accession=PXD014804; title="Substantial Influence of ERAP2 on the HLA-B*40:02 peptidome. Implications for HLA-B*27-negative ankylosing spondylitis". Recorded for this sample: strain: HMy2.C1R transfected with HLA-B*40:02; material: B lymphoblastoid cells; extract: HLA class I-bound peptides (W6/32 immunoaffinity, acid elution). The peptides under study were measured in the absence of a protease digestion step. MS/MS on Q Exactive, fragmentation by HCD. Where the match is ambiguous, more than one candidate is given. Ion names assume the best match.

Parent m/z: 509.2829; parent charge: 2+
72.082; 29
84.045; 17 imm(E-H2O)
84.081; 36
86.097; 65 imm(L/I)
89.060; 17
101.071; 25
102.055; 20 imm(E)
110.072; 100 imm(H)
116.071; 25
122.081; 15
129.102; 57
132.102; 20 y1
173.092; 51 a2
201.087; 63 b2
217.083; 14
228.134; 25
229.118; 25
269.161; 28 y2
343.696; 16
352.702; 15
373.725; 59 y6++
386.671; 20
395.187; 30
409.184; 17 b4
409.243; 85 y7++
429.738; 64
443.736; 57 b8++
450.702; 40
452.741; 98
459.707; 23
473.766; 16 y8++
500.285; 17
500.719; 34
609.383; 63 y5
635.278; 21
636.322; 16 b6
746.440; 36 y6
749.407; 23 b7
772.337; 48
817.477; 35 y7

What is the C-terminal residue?
That is leucine or isoleucine (L/I).

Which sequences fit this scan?
AEAHARIHL - 99%

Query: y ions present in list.
y1, y2, y5, y6, y7 and y8.

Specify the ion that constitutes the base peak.
m/z 110.072 is labelled imm(H), which refers to the immonium ion of histidine.